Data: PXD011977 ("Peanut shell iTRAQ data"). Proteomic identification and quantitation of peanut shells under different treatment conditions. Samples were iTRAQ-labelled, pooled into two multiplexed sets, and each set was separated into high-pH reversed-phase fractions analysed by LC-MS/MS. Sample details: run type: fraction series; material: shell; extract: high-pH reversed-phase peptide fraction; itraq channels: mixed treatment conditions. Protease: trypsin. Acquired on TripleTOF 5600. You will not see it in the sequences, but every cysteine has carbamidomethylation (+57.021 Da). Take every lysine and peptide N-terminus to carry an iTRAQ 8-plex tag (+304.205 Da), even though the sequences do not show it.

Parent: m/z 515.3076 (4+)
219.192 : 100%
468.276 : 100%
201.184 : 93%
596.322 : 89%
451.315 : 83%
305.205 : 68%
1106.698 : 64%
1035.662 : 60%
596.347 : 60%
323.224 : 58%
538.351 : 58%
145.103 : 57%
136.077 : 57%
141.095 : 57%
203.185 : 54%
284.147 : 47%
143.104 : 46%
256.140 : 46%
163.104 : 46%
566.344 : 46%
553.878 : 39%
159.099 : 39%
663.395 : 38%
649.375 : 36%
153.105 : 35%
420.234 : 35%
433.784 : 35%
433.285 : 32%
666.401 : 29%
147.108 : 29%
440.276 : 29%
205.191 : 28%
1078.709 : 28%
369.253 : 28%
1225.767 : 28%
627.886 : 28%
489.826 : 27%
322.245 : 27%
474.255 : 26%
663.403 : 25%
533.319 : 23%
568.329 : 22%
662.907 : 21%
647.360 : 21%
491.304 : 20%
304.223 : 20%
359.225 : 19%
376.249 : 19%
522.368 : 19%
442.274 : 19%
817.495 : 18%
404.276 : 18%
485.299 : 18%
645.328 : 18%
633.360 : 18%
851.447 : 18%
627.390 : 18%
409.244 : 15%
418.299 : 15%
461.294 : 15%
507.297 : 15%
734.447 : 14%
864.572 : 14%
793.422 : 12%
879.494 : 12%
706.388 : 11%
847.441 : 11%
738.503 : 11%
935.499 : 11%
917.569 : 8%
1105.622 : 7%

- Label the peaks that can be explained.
  - 369.253: b1^2
- 433.285: b2^2
- 433.784: b2^2 isotope
- 451.315: y1
- 489.826: b3^2
- 566.344: y2
- 627.390: b6^2
- 662.907: b7^2
- 663.395: y3
- 663.403: b7^2 isotope
- 734.447: y4
- 935.499: y6-NH3
- 1035.662: b4
- 1078.709: a5
- 1106.698: b5

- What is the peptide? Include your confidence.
  KQIGAFAAPDK 0.99

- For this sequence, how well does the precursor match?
  The m/z should be 515.3173 in theory, so the error is -18.8 ppm.

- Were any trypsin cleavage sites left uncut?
  After K1; 1 in total.

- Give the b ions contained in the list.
  b1, b2, b3, b4, b5, b6 and b7.

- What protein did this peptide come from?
  acetate--CoA ligase (Ahy_A06g029363, A0A445CT72), residues 841 to 851 (other genes whose proteins hold it: 1).